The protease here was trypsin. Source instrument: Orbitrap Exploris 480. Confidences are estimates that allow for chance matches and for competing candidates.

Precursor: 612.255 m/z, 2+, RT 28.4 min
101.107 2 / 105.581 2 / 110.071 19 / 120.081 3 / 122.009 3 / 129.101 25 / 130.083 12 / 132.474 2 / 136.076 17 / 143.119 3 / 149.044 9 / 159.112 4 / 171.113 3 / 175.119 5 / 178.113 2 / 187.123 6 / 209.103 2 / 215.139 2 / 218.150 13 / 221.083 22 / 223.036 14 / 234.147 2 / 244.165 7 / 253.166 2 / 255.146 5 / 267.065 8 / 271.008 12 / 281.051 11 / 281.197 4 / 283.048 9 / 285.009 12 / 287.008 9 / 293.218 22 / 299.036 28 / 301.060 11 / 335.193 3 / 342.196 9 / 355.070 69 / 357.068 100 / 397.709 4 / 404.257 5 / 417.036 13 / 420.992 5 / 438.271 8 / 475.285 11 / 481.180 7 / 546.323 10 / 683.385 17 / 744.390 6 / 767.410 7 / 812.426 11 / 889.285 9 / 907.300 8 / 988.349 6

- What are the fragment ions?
  129.10 y1-H2O | 110.07 immonium H | 683.39 y7 | 218.15 y2 | 271.01 a2 | 812.43 y8 | 475.29 y5 | 546.32 y6 | 889.29 b8-H2O | 342.20 y7++ | 907.30 b8 | 988.35 b9-H2O | 404.26 y4 | 397.71 y8-H2O++ | 122.01 a1 | 101.11 immonium K

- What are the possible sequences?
  C(mmts)C(mmts)LEHAASVAK (confidence 0.99)

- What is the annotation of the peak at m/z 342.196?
  m/z 342.196 represents y7++, namely the last 7 residues (HAASVAK), charge 2+.

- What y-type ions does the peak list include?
  y2, y4, y5, y6, y7 and y8.

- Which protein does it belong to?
  Chaperonin 60 subunit beta 1, chloroplastic (CPN60B1, P21240), residues 559 to 569 (shared; other genes: 3).